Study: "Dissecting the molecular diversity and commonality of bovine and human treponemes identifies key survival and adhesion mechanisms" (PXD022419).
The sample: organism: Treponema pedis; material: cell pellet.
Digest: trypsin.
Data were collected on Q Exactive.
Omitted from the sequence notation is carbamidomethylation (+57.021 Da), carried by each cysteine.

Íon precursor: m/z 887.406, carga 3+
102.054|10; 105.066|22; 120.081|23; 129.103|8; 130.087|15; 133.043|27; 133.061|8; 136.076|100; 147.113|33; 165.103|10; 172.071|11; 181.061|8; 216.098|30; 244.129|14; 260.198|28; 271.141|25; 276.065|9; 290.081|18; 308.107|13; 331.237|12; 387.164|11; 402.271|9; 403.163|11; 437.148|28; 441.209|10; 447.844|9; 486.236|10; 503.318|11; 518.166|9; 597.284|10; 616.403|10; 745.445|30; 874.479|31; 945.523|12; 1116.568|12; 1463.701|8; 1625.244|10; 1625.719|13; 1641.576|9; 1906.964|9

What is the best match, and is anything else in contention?
#1 SQNGVFCEIYADCGNAEELTAAIK (prob. 0.99)

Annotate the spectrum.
{"E immonium": 102.054, "F immonium": 120.081, "y1-H2O": 129.103, "y1-NH3": 130.087, "C(cam) immonium": 133.043, "Y immonium": 136.076, "y1": 147.113, "NG internal": 172.071, "b2": 216.098, "TAA internal": 244.129, "y2": 260.198, "NGV internal": 271.141, "DC internal": 276.065, "CE internal": 290.081, "FC internal": 308.107, "y3": 331.237, "b4": 387.164, "y4": 402.271, "CEI internal": 403.163, "FCE internal": 437.148, "b5": 486.236, "y5": 503.318, "y6": 616.403, "y7": 745.445, "y8": 874.479, "y9": 945.523}